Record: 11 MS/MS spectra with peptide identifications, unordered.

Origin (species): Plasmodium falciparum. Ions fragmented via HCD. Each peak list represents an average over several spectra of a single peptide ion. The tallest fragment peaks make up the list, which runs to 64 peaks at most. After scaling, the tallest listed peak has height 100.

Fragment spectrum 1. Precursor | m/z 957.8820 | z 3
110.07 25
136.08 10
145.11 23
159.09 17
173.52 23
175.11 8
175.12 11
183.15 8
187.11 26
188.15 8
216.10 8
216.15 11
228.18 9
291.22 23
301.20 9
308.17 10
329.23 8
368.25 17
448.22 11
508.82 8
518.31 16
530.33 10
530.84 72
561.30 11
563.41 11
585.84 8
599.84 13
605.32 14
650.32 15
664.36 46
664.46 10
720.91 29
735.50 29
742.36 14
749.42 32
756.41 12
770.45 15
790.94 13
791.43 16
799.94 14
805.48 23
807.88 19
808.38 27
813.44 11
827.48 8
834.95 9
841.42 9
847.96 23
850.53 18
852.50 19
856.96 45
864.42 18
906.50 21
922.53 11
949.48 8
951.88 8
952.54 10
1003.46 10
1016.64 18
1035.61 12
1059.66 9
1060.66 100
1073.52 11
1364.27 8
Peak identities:
m/z 1060.66: y7
m/z 530.84: y7 2+
m/z 664.36: b8 2+
m/z 856.96: b12 2+
m/z 749.42: b10 2+
m/z 720.91: b9 2+
m/z 735.50: y4
m/z 291.22: y1
m/z 145.11: intact tag
m/z 847.96: b12-H2O 2+
m/z 906.50: b13 2+
m/z 850.53: y5
m/z 368.25: y4 2+
m/z 791.43: b11-NH3 2+
m/z 518.31: b6 2+
m/z 650.32: b4
m/z 770.45: int. PLDATK[iTRAQ4plex]
m/z 799.94: b11 2+
m/z 599.84: b7 2+
m/z 790.94: b11-H2O 2+
m/z 1035.61: b6
m/z 922.53: b5
m/z 563.41: y2
m/z 664.46: y3
m/z 136.08: immonium Y
m/z 308.17: b1
m/z 216.10: int. TN
m/z 951.88: precursor-H2O 3+
Putative IDs: {"[iTRAQ4plex]-YINDK[iTRAQ4plex]LYELGTNVPLDATK[iTRAQ4plex]K[iTRAQ4plex]": "confident, 99%"}

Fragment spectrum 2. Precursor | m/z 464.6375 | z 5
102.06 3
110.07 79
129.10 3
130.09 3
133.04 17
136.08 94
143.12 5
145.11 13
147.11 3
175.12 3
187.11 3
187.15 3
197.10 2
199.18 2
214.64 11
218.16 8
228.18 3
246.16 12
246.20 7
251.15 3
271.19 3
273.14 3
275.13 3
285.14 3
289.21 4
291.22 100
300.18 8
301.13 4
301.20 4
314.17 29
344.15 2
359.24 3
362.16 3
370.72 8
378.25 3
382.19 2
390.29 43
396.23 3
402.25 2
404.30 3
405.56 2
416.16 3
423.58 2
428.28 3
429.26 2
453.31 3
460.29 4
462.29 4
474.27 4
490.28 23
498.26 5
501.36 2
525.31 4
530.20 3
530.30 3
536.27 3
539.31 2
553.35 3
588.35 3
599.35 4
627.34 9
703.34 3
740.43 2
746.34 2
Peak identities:
m/z 291.22: y1
m/z 136.08: immonium Y
m/z 110.07: immonium H
m/z 390.29: y2
m/z 314.17: b4 2+
m/z 490.28: b3
m/z 133.04: immonium C(cam)
m/z 145.11: intact tag
m/z 246.16: b1
m/z 627.34: b4
m/z 370.72: b5 2+
m/z 218.16: a1
m/z 498.26: b11 3+
m/z 462.29: a3
m/z 301.13: int. HY
m/z 599.35: a4
m/z 530.20: int. HYDN
m/z 536.27: b12 3+
m/z 416.16: int. HYD
m/z 275.13: int. HH
m/z 285.14: int. FH
m/z 553.35: y3
m/z 251.15: int. HL
m/z 362.16: int. SHH
m/z 273.14: int. HY-CO
m/z 530.30: b8-H2O 2+
m/z 740.43: b5
m/z 344.15: int. SHH-H2O
m/z 405.56: b9 3+
m/z 382.19: int. PFH
m/z 539.31: b8 2+
Putative IDs: {"[iTRAQ4plex]-TPFHLLSHHYDNC[Carbamidomethyl]YVK[iTRAQ4plex]": "confident, 99%"}

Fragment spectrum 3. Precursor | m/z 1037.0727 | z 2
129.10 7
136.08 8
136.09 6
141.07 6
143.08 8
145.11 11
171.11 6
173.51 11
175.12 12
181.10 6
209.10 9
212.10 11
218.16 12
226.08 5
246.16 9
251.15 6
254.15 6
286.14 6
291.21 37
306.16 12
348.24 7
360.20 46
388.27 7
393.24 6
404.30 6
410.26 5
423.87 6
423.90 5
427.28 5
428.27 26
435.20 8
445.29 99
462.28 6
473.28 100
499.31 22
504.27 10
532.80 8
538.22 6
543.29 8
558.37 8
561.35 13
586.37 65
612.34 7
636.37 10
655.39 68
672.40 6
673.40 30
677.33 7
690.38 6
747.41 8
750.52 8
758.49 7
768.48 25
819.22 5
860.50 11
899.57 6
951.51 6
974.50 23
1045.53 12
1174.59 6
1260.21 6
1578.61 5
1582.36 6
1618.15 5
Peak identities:
m/z 473.28: b3
m/z 445.29: a3
m/z 655.39: b5-H2O
m/z 586.37: b4
m/z 360.20: b2
m/z 673.40: b5
m/z 768.48: b6-H2O
m/z 974.50: y8
m/z 1045.53: y9
m/z 175.12: y1
m/z 218.16: a1
m/z 306.16: y2
m/z 145.11: intact tag
m/z 246.16: b1
m/z 558.37: a4
m/z 435.20: y3
m/z 677.33: y5
m/z 899.57: b7
m/z 1174.59: y10
Putative IDs: {"[iTRAQ4plex]-TNILSIIEAPTVIEEMR": "confident, 99%"}

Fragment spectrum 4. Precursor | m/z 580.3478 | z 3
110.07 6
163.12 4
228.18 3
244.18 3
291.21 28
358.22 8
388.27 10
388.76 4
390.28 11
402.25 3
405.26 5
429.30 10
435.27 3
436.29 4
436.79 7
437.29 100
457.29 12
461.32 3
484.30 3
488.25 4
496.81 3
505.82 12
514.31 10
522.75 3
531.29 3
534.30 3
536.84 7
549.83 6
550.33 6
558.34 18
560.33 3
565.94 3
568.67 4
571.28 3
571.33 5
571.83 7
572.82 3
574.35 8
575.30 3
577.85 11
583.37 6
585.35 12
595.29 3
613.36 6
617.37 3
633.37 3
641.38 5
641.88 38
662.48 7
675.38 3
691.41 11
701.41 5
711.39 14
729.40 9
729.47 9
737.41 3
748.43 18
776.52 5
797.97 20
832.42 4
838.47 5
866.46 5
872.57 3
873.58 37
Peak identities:
m/z 437.29: y5 2+
m/z 641.88: y10 2+
m/z 873.58: y5
m/z 291.21: y1
m/z 748.43: y12 2+
m/z 711.39: b7-H2O
m/z 457.29: b3
m/z 505.82: y6 2+
m/z 585.35: b5
m/z 691.41: y11 2+
m/z 577.85: y8 2+
m/z 390.28: y2
m/z 514.31: b4
m/z 429.30: a3
m/z 729.40: b7
m/z 574.35: precursor-H2O 3+
m/z 358.22: b2
m/z 662.48: y3
m/z 613.36: y9 2+
m/z 110.07: immonium H
m/z 583.37: int. PNK[iTRAQ4plex]V
m/z 866.46: b8
m/z 776.52: y4
m/z 838.47: a8
m/z 701.41: a7
m/z 388.76: y4 2+
m/z 675.38: b11 2+
m/z 484.30: int. PNK[iTRAQ4plex]
m/z 244.18: b1
m/z 633.37: y10-NH3 2+
Putative IDs: {"[iTRAQ4plex]-VNVGAGSHPNK[iTRAQ4plex]VK[iTRAQ4plex]": "confident, 99%"}

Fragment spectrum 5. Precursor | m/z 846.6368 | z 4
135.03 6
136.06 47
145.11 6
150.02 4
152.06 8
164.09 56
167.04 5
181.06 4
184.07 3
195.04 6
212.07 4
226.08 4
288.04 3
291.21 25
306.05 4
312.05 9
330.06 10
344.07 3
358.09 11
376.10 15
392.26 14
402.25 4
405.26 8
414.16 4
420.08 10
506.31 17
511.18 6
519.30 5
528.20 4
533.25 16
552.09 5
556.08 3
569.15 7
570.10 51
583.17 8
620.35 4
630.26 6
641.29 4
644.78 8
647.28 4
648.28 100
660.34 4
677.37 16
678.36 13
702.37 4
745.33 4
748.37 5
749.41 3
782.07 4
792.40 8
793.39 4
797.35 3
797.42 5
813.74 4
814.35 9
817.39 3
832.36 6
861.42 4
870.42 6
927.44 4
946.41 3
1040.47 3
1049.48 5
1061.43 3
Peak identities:
m/z 648.28: b4
m/z 291.21: y1
m/z 506.31: y3
m/z 677.37: y5
m/z 533.25: b3
m/z 392.26: y2
m/z 814.35: b6-H2O
m/z 832.36: b6
m/z 630.26: b4-H2O
m/z 145.11: intact tag
m/z 745.33: b5
m/z 660.34: y5-NH3
m/z 414.16: int. DPSN
m/z 620.35: y4
m/z 528.20: int. PSNDN
m/z 641.29: int. PSNDNI
m/z 946.41: b7
m/z 1061.43: b8
Putative IDs: {"[iTRAQ4plex]-VC[Carbamidomethyl]EDPSNDNINEDNTK[iTRAQ4plex]EDNTNGNNTK[iTRAQ4plex]": "probable, 90%"}

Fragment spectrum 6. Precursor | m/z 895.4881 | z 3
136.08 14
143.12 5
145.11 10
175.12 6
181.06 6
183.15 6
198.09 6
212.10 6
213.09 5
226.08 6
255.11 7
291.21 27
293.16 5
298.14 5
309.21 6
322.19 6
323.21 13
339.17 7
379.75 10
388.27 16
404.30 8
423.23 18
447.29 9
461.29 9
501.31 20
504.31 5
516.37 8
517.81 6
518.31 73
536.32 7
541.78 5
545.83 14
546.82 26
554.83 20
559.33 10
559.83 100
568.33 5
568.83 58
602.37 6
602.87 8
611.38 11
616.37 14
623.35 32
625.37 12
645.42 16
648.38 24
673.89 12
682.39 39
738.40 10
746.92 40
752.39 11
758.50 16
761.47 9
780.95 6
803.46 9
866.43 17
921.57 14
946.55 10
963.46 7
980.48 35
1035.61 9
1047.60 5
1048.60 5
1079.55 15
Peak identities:
m/z 559.83: b7-H2O 2+
m/z 518.31: b6 2+
m/z 568.83: b7 2+
m/z 746.92: b10 2+
m/z 682.39: b9 2+
m/z 980.48: y8
m/z 623.35: y5
m/z 423.23: y3
m/z 866.43: y7
m/z 645.42: b3
m/z 758.50: b4
m/z 1079.55: y9
m/z 136.08: immonium Y
m/z 921.57: b5
m/z 616.37: b8-H2O 2+
m/z 323.21: b3 2+
m/z 625.37: b8 2+
m/z 673.89: b9-NH3 2+
m/z 752.39: y6
m/z 738.40: b10-NH3 2+
m/z 145.11: intact tag
m/z 379.75: b4 2+
m/z 803.46: b11 2+
m/z 461.29: b5 2+
m/z 1035.61: b6
m/z 516.37: b2
m/z 536.32: y4
m/z 963.46: y8-NH3
m/z 175.12: y1
m/z 322.19: y2
Putative IDs: {"[iTRAQ4plex]-VK[iTRAQ4plex]ELYNTLNELVNNESITFR": "confident, 99%"}

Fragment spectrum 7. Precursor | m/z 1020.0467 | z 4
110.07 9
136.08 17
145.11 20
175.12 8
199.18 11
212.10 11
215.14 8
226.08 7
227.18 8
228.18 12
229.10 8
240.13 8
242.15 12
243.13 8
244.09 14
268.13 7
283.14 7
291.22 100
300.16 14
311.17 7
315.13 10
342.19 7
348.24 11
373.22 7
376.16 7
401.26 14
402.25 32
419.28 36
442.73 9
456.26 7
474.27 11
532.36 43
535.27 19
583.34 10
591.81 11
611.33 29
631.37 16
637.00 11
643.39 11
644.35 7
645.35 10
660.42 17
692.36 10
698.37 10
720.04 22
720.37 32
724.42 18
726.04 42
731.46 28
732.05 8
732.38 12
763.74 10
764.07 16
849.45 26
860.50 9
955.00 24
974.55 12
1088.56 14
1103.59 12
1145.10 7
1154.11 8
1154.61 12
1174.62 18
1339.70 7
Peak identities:
m/z 291.22: y1
m/z 532.36: y3
m/z 419.28: y2
m/z 402.25: y2-NH3
m/z 611.33: b4
m/z 731.46: y5
m/z 849.45: b12 2+
m/z 955.00: b14 2+
m/z 145.11: intact tag
m/z 535.27: b8 2+
m/z 724.42: b5
m/z 1174.62: y9
m/z 660.42: y4
m/z 244.09: int. NE
m/z 401.26: y2-H2O
m/z 1088.56: b17-H2O 2+
m/z 300.16: int. LEG
m/z 1154.61: b18 2+ M+1
m/z 242.15: int. QL
m/z 1103.59: y8
m/z 732.38: b17 3+ M+1
m/z 974.55: y7
m/z 474.27: b3
m/z 199.18: int. LL-CO
m/z 637.00: b14 3+
m/z 643.39: y4-NH3
m/z 212.10: int. PN
m/z 591.81: b9 2+
m/z 315.13: int. AEN
m/z 583.34: a4
m/z 698.37: b16 3+
m/z 860.50: y6
m/z 442.73: b6 2+
m/z 110.07: immonium H
m/z 243.13: int. LE
m/z 227.18: int. LL
m/z 1154.11: b18 2+
m/z 215.14: int. TL
m/z 732.05: b17 3+
m/z 373.22: b2
m/z 226.08: int. NE-H2O
m/z 1145.10: b18-H2O 2+
m/z 456.26: b3-H2O
Putative IDs: {"[iTRAQ4plex]-VETHIC[Carbamidomethyl]ANLNEK[iTRAQ4plex]PNPSTLLEGALIAENEAQLQK[iTRAQ4plex]": "confident, 99%"}

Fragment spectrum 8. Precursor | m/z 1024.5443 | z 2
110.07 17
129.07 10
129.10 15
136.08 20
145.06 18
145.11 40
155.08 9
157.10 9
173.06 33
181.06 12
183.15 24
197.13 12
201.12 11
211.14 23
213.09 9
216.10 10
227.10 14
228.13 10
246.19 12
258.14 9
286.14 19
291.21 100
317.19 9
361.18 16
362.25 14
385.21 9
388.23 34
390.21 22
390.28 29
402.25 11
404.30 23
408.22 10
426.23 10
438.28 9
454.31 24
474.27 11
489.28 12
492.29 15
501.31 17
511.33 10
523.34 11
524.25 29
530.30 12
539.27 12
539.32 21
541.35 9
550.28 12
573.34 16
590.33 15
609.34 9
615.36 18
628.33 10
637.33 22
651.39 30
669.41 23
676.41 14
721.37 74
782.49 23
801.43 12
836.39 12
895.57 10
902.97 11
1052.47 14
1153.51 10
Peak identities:
m/z 721.37: y6
m/z 145.11: intact tag
m/z 651.39: b5-H2O
m/z 454.31: b3
m/z 782.49: b6
m/z 669.41: b5
m/z 390.21: y3
m/z 539.32: int. PLSQL
m/z 590.33: y5
m/z 1052.47: y9
m/z 836.39: y7
m/z 489.28: y4
m/z 902.97: y16 2+
m/z 523.34: b4-H2O
m/z 1153.51: y10
m/z 426.23: int. PLSQ
m/z 895.57: b7
m/z 541.35: b4
Putative IDs: {"[iTRAQ4plex]-VPLSQLLTSEDMTVSQR": "confident, 99%"}

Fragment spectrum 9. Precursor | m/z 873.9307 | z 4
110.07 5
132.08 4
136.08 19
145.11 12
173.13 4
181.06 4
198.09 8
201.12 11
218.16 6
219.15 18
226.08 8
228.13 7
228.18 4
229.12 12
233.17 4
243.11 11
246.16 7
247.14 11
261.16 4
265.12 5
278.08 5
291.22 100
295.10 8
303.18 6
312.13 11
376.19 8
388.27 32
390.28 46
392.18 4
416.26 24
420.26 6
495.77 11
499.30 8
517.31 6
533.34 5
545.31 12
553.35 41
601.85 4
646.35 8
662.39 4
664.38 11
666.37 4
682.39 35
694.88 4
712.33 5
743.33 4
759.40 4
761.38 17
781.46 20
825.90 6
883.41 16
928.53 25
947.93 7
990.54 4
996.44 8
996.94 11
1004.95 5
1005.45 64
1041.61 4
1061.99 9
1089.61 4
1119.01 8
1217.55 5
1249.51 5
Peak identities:
m/z 291.22: y1
m/z 1005.45: b16 2+
m/z 390.28: y2
m/z 553.35: y3
m/z 682.39: y4
m/z 388.27: a3
m/z 928.53: y6
m/z 416.26: b3
m/z 781.46: y5
m/z 136.08: immonium Y
m/z 219.15: int. FV-CO
m/z 761.38: b6
m/z 883.41: b14 2+
m/z 145.11: intact tag
m/z 229.12: int. DI
m/z 243.11: int. NQ
m/z 247.14: int. FV
m/z 996.94: b16-NH3 2+
m/z 201.12: int. SI
m/z 664.38: y4-H2O
m/z 1061.99: b17 2+
m/z 376.19: int. FVE
m/z 1119.01: b18 2+
m/z 499.30: b4-H2O
m/z 996.44: b16-H2O 2+
m/z 646.35: b5
m/z 246.16: b1
m/z 947.93: b15 2+
m/z 228.13: int. LN
m/z 303.18: b2
m/z 218.16: a1
m/z 517.31: b4
m/z 825.90: b13 2+
m/z 1217.55: b20-H2O 2+
m/z 712.33: b11 2+
m/z 261.16: int. IF
m/z 173.13: int. SI-CO
m/z 1041.61: y7
m/z 233.17: int. IF-CO
m/z 392.18: int. VEY
Putative IDs: {"[iTRAQ4plex]-TGITEDNYNDRLNDEDINQSIFVEYVK[iTRAQ4plex]": "confident, 99%"}

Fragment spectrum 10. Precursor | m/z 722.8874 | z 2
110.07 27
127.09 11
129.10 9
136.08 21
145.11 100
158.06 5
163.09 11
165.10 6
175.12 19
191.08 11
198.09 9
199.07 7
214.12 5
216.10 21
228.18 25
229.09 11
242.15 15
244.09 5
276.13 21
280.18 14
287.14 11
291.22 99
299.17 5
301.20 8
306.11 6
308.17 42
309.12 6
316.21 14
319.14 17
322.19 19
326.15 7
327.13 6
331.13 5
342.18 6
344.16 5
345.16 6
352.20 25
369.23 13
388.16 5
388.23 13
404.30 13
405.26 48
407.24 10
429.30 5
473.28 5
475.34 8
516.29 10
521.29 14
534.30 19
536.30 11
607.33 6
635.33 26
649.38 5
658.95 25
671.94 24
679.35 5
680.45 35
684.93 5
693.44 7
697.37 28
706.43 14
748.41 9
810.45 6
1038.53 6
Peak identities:
m/z 145.11: intact tag
m/z 291.22: y1
m/z 405.26: y2
m/z 308.17: b1
m/z 697.37: y4
m/z 635.33: b4
m/z 136.08: immonium Y
m/z 534.30: y3
m/z 280.18: a1
m/z 521.29: b3
m/z 388.23: y2-NH3
m/z 516.29: y3-H2O
m/z 407.24: b2
m/z 748.41: b5
m/z 342.18: int. NNI
m/z 810.45: y5
m/z 1038.53: y7
m/z 607.33: a4
m/z 679.35: y4-H2O
Putative IDs: {"[iTRAQ4plex]-YVNNIYENK[iTRAQ4plex]": "confident, 99%"}

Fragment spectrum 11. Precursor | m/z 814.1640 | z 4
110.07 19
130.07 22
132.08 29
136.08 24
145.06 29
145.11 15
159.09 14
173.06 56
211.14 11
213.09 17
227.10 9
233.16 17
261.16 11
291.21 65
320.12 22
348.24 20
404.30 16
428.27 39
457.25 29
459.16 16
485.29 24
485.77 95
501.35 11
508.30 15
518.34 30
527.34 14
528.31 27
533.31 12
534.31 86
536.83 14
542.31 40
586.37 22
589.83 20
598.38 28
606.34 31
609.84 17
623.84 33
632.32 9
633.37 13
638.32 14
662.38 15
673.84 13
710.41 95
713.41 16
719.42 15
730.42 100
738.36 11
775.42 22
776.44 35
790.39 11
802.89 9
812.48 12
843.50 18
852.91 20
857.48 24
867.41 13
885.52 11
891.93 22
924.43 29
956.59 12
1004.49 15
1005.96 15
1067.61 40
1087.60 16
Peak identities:
m/z 485.77: b8 2+
m/z 291.21: y1
m/z 542.31: b9 2+
m/z 428.27: y2
m/z 776.44: b6
m/z 623.84: b10 2+
m/z 606.34: b4
m/z 457.25: b7 2+
m/z 598.38: y4
m/z 136.08: immonium Y
m/z 775.42: y13 2+
m/z 852.91: b14 2+
m/z 110.07: immonium H
m/z 1087.60: y9
m/z 713.41: y5
m/z 459.16: int. PDMD
m/z 719.42: b5
m/z 145.11: intact tag
m/z 1004.49: y17 2+
m/z 527.34: y3
m/z 812.48: y6
m/z 533.31: b9-H2O 2+
Putative IDs: {"[iTRAQ4plex]-YIANLGHGLYPDMDPEHVGAFVDAVHK[iTRAQ4plex]": "confident, 99%"}